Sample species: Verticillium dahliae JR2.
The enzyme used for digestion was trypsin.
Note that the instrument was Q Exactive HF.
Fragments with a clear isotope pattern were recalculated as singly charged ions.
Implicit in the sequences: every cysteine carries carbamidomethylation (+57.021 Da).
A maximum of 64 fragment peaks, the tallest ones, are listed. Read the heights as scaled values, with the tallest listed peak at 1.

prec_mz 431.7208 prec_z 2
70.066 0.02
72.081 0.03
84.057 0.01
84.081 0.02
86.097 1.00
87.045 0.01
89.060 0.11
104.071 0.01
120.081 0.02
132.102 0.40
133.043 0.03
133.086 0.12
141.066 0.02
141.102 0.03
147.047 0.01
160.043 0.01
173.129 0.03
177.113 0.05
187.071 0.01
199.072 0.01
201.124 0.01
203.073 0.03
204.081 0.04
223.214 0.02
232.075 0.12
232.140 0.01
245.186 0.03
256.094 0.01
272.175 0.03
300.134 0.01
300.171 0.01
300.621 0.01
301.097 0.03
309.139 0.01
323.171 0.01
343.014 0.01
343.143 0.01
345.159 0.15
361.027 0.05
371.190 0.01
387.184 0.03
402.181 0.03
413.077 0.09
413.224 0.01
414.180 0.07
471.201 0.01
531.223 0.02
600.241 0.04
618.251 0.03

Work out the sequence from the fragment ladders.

In neutral form, the 2+ precursor at m/z 431.7208 has a mass of 861.427 Da.

b-ion ladder, read starting at the N-terminus, from a single proton (1.007):
b2 232.075: +231.068 = a gap that may be A + C(+57.02) (this step gives no order)
b3 345.159: +113.084 = L/I
b4 402.181: +57.022 = G
b5 531.223: +129.042 = E
b6 618.251: +87.028 = S
From the last b ion up to MH+ less water: 226.17 = maybe L/I + L/I

What the steps support is <231.068>LGES<226.17>; they leave the rest open. Leu and Ile weigh the same, so both are written L.

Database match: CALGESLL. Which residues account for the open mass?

231.068 = C[+57.0215]A (calculated 231.068)
226.17 = LL (calculated 226.168)
The peptide's calculated mass is 861.427 Da.

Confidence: confident, 98%
Ion assignments: 132.102 (y1) | 245.186 (y2) | 232.075 (b2) | 345.159 (b3) | 402.181 (b4) | 531.223 (b5) | 618.251 (b6) | 600.241 (b6-H2O) | 133.043 (a1) | 204.081 (a2) | 173.129 (SL-CO internal) | 187.071 (GE internal) | 201.124 (SL internal) | 371.190 (ALGE internal) | 86.097 (immonium L/I)